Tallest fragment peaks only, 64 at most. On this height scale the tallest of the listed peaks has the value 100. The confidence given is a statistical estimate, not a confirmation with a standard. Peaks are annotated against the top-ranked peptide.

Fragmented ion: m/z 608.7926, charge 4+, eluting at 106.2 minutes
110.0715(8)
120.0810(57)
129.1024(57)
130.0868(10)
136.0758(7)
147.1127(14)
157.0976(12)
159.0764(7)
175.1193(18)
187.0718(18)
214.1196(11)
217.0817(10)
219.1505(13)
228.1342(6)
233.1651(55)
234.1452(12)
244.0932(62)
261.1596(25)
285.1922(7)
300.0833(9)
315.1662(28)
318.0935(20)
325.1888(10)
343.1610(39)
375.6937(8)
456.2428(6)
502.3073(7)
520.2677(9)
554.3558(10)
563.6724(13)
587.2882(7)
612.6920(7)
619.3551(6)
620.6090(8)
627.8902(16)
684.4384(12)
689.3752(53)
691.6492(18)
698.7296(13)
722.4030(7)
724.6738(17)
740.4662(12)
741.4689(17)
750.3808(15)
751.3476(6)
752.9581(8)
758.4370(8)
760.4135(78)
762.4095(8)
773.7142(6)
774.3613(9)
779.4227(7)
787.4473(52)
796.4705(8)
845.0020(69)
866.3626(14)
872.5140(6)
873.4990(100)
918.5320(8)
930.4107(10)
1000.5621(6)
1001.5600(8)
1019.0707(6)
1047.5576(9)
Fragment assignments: 147.1127 y1 +K, 234.1452 y2 +S, 520.2677 y8 2+, 866.3626 y14 2+, 930.4107 y15 2+ +K, 620.6090 y15 3+, 691.6492 y18 3+ +GGV, 724.6738 y19 3+ +V, 261.1596 b2 +LF, 129.1024 y1-H2O, 130.0868 y1-NH3, 233.1651 a2, 214.1196 int VGG, 285.1922 int GVK, 120.0810 F immonium
Proposed peptide: LFVGGVKDDMSEDMIREEFSK
Match confidence: 0.90
Precursor error: +0.6 ppm; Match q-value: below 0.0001; Protein match: RRM domain-containing protein (DPMN_017848, A0A9D4S7U8); Location: 166-186; Neutral mass: 2431.141 Da

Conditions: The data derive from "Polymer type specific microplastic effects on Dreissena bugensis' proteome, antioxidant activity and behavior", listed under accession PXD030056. This sample is of Dreissena rostriformis bugensis origin. Digestive gland lysed in urea/thiourea/CHAPS buffer, sonicated, reduced, alkylated and trypsin-digested in solution; nano-LC on PepMap C18 (50 cm) with 170 min gradient; Q Exactive HF-X data-dependent acquisition, top 15. The sample: material: digestive gland. The proteins underwent trypsin digestion. Recorded on Q Exactive HF-X.